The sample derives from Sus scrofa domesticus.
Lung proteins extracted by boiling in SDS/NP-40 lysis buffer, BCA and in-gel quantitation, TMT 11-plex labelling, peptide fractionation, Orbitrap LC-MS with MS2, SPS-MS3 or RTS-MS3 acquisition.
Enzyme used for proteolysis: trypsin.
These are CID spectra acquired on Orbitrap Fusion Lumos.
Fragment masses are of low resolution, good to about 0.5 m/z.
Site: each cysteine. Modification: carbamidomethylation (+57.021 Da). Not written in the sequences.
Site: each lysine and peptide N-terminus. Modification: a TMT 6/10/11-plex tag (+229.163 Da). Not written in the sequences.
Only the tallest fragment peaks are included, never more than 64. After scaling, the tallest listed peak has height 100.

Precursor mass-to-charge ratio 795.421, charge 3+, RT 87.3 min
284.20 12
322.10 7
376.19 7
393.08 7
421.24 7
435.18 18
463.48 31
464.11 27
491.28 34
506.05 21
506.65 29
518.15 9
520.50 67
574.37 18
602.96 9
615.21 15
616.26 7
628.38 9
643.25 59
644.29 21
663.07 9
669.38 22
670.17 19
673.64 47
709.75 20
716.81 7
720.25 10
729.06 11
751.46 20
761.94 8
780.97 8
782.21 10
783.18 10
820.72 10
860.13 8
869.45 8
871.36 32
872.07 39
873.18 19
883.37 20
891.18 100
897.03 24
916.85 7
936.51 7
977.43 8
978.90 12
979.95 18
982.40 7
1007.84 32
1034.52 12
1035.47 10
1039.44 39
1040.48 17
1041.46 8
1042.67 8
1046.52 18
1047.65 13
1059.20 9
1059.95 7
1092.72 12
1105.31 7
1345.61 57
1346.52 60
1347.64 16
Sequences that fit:
#1 YLHPEGLPSDYTISFLFR 0.99
Mods: only the fixed ones | Elemental formula: C111[13C]4H167N24[15N]O30 | Matched intensity: 42% | Bonds covered: 11 of 17 | Residues whose order the peaks leave open: L2-H3, P4-E5, P8-D10, T12-I13, S14-F15
Peak identities:
322.10 y2
393.08 b1
435.18 y3
463.48 b6++
520.50 b7++
615.21 a3
643.25 b3
644.29 b3 isotope
669.38 y5
673.64 y11++
751.46 b11++
869.45 b5
871.36 y15++
883.37 y7
1039.44 b7
1040.48 b7 isotope
1046.52 y8
1047.65 y8 isotope
1105.31 b17++
1345.61 y11